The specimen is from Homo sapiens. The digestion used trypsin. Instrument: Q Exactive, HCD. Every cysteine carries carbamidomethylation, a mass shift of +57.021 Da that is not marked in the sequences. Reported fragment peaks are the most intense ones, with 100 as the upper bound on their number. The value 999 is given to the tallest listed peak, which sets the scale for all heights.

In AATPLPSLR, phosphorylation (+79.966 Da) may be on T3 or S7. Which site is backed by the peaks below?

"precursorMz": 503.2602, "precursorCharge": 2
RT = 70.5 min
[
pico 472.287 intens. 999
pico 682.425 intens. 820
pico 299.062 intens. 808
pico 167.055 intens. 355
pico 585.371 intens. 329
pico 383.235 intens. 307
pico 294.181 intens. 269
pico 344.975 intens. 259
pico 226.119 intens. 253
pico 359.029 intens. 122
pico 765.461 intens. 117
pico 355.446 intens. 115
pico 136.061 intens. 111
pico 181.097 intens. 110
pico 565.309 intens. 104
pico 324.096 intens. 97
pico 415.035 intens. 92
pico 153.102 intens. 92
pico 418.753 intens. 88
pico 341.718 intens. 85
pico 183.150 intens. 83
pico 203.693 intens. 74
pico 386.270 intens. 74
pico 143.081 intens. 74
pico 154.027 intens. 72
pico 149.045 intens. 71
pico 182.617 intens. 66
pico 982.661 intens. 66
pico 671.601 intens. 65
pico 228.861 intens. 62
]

It sits on T3: AAT(ph)PLPSLR. The assignment to T3 agrees with y4 at 472.287, y5 at 585.371 and y6 at 682.425, while the assignment to S7 does not.

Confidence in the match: secure, 99%
Fragment ions: 143.081 [b2], 226.119 [b3-H3PO4], 324.096 [b3], 341.718 [y6 2+], 383.235 [y7-H3PO4 2+], 418.753 [y8-H3PO4 2+], 472.287 [y4], 585.371 [y5], 682.425 [y6], 765.461 [y7-H3PO4]